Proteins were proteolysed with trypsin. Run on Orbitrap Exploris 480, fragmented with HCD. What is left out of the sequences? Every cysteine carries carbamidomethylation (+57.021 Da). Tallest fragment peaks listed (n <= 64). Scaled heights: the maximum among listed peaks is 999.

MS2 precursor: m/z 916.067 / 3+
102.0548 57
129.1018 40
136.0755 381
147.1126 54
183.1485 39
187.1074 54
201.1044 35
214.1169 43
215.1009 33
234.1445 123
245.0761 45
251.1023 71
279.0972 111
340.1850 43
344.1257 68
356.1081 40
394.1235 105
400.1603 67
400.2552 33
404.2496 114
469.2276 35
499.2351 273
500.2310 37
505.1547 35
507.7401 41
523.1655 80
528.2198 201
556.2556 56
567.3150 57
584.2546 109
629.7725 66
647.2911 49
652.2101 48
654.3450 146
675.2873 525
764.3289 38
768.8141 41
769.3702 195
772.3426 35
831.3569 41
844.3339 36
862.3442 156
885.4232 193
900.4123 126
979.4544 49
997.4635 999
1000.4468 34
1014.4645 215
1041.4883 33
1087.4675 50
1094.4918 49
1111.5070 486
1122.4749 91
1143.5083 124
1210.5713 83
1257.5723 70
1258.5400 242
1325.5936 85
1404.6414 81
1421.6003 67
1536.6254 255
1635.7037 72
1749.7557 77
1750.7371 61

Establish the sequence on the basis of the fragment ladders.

With m/z 916.067 and charge 3+, the precursor has a neutral mass of 2745.179 Da.

y series, reading in from the C-terminus, initial value water plus a proton (19.018):
y1 147.1126: +128.0948 = K
y2 234.1445: +87.0319 = S
y4 404.2496: +170.1051 = tentatively A + V, or G + L/I, order unknown
y5 567.3150: +163.0654 = Y
y6 654.3450: +87.0300 = S
y7 769.3702: +115.0252 = D
y8 900.4123: +131.0421 = M
y9 997.4635: +97.0512 = P
y10 1111.5070: +114.0435 = N
y11 1210.5713: +99.0643 = V
y12 1325.5936: +115.0223 = D
Spacing between the final y ion and MH+: 1420.59 = unidentified residues

b series, N-terminal end first, starting from the mass of a proton (1.007):
b ion 400.1603: +399.1530 = unidentified residues
b ion 528.2198: +128.0595 = Q
b ion 675.2873: +147.0675 = F
b ion 772.3426: +97.0553 = P
b ion 885.4232: +113.0806 = L/I
b ion 1014.4645: +129.0413 = E
b ion 1143.5083: +129.0438 = E
b ion 1258.5400: +115.0317 = D
b ion 1421.6003: +163.0603 = Y
b ion 1536.6254: +115.0251 = D
b ion 1635.7037: +99.0783 = V

Result: (399.1530 Da)QFPLEEDYDVNPMDSY(170.1051 Da)SK, incomplete where a mass is shown. Mass does not tell L from I, so L stands for either.

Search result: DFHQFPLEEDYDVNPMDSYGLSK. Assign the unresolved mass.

DFH accounts for the 399.1530 gap (calc. 399.154).
GL accounts for the 170.1051 gap (calc. 170.106).
Peptide mass: 2745.190 Da (calculated).

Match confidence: 99%
Explained peaks: 102.05 = imm E, 129.10 = y1-H2O, 136.08 = imm Y, 147.11 = y1, 187.11 = int. DV-CO, 214.12 = int. VN, 215.10 = int. DV, 234.14 = y2, 245.08 = int. ED, 251.10 = int. SY, 279.10 = int. DY, 340.19 = int. PLE, 344.13 = int. PMD, 394.12 = int. DYD, 400.16 = b3, 404.25 = y4, 469.23 = int. PLEE, 499.24 = y9^2, 507.74 = b8^2, 523.17 = int. EDYD, 528.22 = b4, 556.26 = y10^2, 567.32 = y5, 584.25 = int. PLEED, 629.77 = b10^2, 647.29 = a5, 654.35 = y6, 675.29 = b5, 768.81 = b12^2, 769.37 = y7, 772.34 = b6, 885.42 = b7, 900.41 = y8, 979.45 = y9-H2O, 997.46 = y9, 1014.46 = b8, 1111.51 = y10, 1143.51 = b9, 1210.57 = y11, 1258.54 = b10, 1325.59 = y12, 1421.60 = b11, 1536.63 = b12, 1635.70 = b13